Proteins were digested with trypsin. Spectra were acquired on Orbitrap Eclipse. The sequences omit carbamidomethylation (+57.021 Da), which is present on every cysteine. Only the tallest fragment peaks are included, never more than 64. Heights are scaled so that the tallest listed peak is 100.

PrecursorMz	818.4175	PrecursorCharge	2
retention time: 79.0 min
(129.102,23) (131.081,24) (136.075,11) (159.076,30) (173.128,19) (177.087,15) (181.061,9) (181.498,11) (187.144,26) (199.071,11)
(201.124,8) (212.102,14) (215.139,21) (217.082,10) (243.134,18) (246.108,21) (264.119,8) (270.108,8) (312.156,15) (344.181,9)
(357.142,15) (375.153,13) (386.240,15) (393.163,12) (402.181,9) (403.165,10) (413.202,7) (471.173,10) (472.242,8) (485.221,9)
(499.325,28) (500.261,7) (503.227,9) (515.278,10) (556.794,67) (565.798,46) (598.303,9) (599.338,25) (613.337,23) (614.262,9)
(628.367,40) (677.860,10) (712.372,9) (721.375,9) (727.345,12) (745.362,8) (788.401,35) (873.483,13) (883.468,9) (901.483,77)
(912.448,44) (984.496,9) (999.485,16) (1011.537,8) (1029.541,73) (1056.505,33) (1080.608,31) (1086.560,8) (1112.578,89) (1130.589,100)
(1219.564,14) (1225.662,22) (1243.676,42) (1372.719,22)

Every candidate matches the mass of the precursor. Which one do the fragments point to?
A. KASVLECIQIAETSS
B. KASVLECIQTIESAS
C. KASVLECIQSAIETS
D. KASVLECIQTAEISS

Choose B, KASVLECIQTIESAS. b and y ions matched: 7 for A, 14 for B, 7 for C and 9 for D.

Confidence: 0.99
Marked peaks: y2-H2O 159.08, y2 177.09, TI-CO internal 187.14, ES-H2O internal 199.07, TI internal 215.14, ES internal 217.08, LE internal 243.13, y3-H2O 246.11, y3 264.12, TIE internal 344.18, y4-H2O 375.15, b4 386.24, y4 393.16, CIQ internal 402.18, LEC internal 403.17, QTIE internal 472.24, b5 499.33, CIQT internal 503.23, b9++ 515.28, b10-H2O++ 556.79, b10++ 565.80, b11-H2O++ 613.34, b6 628.37, b12-H2O++ 677.86, b13-H2O++ 721.38, b7 788.40, a8 873.48, b8-H2O 883.47, b8 901.48, b9-H2O 1011.54, b9 1029.54, b10-H2O 1112.58, b10 1130.59, b11-H2O 1225.66, b11 1243.68, b12 1372.72